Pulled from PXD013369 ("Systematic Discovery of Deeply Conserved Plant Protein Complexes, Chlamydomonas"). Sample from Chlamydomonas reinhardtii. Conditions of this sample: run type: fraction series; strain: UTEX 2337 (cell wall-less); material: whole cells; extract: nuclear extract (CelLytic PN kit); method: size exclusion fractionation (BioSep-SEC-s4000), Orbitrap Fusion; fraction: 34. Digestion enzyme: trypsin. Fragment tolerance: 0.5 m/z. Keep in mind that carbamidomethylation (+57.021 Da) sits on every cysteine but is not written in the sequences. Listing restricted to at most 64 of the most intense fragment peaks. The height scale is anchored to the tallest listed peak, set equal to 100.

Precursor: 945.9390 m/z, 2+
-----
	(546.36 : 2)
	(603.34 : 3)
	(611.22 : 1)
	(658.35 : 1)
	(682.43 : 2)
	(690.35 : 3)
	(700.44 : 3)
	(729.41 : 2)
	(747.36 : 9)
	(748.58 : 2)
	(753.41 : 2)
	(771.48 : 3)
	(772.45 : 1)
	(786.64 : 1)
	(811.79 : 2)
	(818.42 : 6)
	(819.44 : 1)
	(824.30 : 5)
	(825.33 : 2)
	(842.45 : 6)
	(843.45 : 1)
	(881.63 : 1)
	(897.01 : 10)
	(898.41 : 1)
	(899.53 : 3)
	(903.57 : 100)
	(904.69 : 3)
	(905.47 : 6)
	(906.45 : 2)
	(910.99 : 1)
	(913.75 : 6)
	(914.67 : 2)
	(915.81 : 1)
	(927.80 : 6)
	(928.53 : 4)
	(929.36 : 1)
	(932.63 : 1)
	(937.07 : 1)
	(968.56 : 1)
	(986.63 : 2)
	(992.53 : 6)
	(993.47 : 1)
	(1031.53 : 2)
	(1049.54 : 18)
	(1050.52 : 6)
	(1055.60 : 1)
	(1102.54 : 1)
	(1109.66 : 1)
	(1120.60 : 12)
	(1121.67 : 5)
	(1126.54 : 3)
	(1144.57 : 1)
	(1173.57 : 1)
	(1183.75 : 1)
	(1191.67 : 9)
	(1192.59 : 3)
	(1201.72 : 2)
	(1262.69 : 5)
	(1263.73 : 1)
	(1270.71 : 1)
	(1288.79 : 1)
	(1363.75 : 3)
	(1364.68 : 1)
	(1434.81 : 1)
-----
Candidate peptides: {"IIDDATAAAGSSAGSGGGGGGGGK": "almost certain, 99%"}
Molecular formula: C74H123N25O33
Calculated monoisotopic mass: 1889.8715 Da
Error: -4.3 ppm
Bond coverage: 11 of 23
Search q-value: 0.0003
Precursor neutral mass: 1889.863 Da
Residues the ladder does not order: I1-A5, G16-K24
Interpreted peaks: [(1049.54, "y15"), (1120.60, "y16"), (1191.67, "y17"), (747.36, "y11"), (905.47, "y13"), (1050.52, "y15 isotope"), (818.42, "y12"), (992.53, "y14"), (842.45, "b9"), (1121.67, "y16 isotope"), (1262.69, "y18"), (1126.54, "b13-H2O"), (771.48, "b8"), (1192.59, "y17 isotope"), (603.34, "y9"), (1363.75, "y19"), (690.35, "y10"), (700.44, "b7"), (899.53, "b10"), (753.41, "b8-H2O"), (1031.53, "y15-H2O"), (729.41, "y11-H2O"), (906.45, "y13 isotope"), (819.44, "y12 isotope"), (1364.68, "y19 isotope"), (772.45, "b8 isotope"), (843.45, "b9 isotope"), (1263.73, "y18 isotope"), (993.47, "y14 isotope")]